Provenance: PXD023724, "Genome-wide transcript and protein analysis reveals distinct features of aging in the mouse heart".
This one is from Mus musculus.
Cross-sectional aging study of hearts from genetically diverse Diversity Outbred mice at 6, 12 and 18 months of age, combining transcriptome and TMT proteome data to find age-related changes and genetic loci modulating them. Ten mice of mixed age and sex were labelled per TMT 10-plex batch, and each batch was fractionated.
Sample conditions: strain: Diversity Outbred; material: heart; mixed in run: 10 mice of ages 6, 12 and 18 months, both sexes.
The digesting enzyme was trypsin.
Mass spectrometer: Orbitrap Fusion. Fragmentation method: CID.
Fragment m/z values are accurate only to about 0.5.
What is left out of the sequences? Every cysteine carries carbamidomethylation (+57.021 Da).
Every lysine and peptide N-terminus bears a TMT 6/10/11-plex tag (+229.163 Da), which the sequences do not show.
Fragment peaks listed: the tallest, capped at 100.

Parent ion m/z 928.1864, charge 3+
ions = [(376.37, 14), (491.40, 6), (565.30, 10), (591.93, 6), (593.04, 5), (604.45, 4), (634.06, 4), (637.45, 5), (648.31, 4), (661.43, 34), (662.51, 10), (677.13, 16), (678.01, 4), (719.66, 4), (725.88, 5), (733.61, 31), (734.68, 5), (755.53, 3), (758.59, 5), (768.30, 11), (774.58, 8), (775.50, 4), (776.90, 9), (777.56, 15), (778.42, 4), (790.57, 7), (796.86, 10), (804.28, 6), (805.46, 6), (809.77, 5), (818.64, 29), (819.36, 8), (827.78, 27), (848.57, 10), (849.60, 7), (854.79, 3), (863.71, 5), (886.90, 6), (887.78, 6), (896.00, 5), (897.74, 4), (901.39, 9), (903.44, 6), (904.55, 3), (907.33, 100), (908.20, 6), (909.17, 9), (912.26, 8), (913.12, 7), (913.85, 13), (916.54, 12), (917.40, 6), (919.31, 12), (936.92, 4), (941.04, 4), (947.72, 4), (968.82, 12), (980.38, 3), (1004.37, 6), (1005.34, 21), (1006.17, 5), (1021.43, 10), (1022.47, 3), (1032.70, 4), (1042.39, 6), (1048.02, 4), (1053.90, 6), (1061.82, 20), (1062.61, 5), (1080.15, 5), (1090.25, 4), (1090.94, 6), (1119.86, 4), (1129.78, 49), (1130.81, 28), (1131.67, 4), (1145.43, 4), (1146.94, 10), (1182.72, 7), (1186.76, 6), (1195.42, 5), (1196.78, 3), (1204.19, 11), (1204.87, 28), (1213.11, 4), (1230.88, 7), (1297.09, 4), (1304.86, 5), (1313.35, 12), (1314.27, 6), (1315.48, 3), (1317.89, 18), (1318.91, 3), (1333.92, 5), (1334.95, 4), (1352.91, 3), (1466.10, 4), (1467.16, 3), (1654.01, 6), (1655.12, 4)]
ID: ELRPTLNELGISTPEELGLDK
Est. probability: 0.99
Modified residues: only the fixed ones | Calculated mass: 2781.5530 Da | Explained intensity: 44% | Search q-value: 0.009 | From protein: Cytochrome c oxidase subunit 5A, mitochondrial (Cox5a, P12787) | Position in protein: 125-145 | Observed mass: 2781.537 Da | Stretches of unproven order: E1-E8, L9-G10
Fragment annotation: 376.37 y1+, 491.40 y2+, 565.30 y8++, 604.45 y3+, 661.43 y4+, 662.51 y4+ M+1, 677.13 b10++, 733.61 b11++, 768.30 b12-H2O++, 774.58 y5+, 775.50 y5+ M+1, 776.90 b12++, 818.64 b13-H2O++, 827.78 b13++, 913.85 y15-H2O++, 1005.34 b16++, 1032.70 y7+, 1061.82 b17++, 1090.25 b18++, 1129.78 y8+, 1130.81 y8+ M+1, 1146.94 b19++, 1182.72 b8+, 1230.88 y9+, 1317.89 y10+, 1318.91 y10+ M+1, 1352.91 b10+, 1466.10 b11+, 1467.16 b11+ M+1, 1654.01 b13+, 1655.12 b13+ M+1